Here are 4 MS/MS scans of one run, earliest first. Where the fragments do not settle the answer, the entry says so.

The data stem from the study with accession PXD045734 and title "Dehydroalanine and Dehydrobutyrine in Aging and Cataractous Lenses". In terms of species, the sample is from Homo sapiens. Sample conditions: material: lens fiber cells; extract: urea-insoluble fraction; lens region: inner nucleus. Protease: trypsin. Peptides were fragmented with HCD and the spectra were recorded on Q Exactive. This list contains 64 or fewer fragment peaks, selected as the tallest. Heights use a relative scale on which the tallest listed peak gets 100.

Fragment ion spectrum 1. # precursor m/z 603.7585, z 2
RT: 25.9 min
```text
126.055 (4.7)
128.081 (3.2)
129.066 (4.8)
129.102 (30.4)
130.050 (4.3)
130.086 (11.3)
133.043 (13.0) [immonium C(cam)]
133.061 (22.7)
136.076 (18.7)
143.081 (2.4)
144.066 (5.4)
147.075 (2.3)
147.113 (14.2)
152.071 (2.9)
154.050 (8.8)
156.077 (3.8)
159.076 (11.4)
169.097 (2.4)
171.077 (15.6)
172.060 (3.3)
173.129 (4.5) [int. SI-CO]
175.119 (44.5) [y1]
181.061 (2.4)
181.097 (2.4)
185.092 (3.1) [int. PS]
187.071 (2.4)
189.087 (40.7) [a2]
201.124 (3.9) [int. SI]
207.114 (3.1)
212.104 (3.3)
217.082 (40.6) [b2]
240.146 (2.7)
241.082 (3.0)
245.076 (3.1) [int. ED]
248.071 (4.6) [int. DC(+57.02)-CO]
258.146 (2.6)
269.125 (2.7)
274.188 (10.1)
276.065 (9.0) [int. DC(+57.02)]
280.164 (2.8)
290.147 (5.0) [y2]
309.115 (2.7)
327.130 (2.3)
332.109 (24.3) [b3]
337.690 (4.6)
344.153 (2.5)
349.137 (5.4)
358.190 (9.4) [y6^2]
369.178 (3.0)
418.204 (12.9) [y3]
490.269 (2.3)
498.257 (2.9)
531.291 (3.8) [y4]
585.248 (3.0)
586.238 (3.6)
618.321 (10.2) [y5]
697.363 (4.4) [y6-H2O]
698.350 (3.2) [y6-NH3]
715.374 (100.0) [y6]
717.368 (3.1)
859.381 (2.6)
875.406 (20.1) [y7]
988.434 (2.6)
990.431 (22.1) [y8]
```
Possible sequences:
1) SEDC(+57.02)PSIQDR (99%)
Precursor error: +3.5 ppm; Explained intensity: 60%; Taxon: Homo sapiens

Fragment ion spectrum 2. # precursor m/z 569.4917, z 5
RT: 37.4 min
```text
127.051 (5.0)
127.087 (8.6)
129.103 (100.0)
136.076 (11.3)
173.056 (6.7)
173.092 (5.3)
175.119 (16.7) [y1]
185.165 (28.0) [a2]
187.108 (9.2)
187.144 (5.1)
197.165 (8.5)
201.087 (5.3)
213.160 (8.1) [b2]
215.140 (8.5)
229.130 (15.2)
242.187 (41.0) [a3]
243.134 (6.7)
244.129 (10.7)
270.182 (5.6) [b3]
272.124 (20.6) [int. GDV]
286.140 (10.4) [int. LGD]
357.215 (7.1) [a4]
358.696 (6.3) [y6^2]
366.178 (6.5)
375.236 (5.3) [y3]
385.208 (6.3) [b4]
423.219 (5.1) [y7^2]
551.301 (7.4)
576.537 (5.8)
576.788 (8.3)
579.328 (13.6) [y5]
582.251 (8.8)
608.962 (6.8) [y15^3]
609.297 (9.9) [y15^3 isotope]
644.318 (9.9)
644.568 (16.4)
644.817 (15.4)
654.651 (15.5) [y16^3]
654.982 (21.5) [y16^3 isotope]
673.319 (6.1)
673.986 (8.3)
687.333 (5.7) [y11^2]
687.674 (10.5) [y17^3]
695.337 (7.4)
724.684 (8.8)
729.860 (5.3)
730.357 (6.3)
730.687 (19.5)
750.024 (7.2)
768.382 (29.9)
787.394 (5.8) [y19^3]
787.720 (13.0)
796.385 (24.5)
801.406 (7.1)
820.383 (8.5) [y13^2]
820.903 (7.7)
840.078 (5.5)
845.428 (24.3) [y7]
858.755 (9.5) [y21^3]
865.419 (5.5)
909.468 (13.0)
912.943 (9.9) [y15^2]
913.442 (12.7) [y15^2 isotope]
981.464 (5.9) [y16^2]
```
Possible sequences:
1) VLGDVIE(+57.02)VHGKHEERQDEHGFISR (30%)
2) VLGDVIEVH(+57.02)GKHEERQDEHGFISR (20%)
3) VLGDVIEVHGK(+57.02)HEERQDEHGFISR (10%)
4) VLGD(+57.02)VIEVHGKHEERQDEHGFISR (5%)
The fragments leave the site open.

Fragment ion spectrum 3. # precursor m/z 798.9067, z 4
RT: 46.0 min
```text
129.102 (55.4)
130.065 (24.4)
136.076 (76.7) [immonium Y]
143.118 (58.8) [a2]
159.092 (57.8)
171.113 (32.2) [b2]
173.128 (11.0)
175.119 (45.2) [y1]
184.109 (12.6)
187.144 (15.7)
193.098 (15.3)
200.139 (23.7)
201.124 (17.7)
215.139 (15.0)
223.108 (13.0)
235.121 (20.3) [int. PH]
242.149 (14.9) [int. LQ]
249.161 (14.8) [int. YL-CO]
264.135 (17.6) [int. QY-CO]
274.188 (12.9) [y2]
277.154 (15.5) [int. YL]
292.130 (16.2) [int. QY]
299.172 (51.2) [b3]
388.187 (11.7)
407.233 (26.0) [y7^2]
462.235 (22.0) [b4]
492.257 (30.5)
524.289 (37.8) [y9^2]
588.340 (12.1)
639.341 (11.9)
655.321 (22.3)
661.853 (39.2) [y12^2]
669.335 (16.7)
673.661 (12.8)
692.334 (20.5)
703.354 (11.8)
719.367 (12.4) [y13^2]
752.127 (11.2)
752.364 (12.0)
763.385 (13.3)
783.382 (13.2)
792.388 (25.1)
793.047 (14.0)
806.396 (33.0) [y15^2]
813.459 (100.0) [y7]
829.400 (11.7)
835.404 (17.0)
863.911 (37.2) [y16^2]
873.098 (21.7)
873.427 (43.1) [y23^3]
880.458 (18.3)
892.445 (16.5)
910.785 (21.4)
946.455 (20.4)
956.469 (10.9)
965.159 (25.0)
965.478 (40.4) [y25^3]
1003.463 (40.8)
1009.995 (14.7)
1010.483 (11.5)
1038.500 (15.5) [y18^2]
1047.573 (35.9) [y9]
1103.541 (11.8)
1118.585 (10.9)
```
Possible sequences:
1) GLQYLLEKGDYK(+58.01)DSSDFGAPHPQVQSVR (50%)
2) GLQYLLEK(+58.01)GDYKDSSDFGAPHPQVQSVR (20%)
The fragments leave the site open.

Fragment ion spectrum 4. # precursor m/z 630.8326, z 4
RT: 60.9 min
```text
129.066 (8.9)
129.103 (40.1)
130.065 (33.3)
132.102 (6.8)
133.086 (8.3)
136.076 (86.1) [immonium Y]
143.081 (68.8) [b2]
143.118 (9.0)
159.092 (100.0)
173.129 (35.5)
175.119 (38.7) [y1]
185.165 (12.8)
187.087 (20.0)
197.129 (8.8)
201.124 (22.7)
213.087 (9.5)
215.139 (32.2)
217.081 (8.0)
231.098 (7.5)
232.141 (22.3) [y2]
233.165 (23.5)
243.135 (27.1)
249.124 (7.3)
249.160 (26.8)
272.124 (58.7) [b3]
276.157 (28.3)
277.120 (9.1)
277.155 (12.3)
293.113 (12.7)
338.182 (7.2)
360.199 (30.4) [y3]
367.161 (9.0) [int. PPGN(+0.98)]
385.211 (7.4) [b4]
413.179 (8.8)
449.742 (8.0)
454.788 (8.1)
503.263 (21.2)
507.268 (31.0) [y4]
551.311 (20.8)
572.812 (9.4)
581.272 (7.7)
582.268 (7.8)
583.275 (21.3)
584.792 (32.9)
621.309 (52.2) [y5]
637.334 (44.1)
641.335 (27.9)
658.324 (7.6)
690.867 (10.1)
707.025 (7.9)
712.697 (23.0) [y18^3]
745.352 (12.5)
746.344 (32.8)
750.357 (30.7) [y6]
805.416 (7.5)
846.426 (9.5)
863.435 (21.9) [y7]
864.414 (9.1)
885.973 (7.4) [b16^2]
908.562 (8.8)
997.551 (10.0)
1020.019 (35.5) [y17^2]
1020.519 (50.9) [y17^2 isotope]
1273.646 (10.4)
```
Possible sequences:
1) AAELPPGN(+0.98)YRLVVFELENFQGR (90%)
Precursor error: +8.1 ppm; Explained intensity: 40%; Taxon: Homo sapiens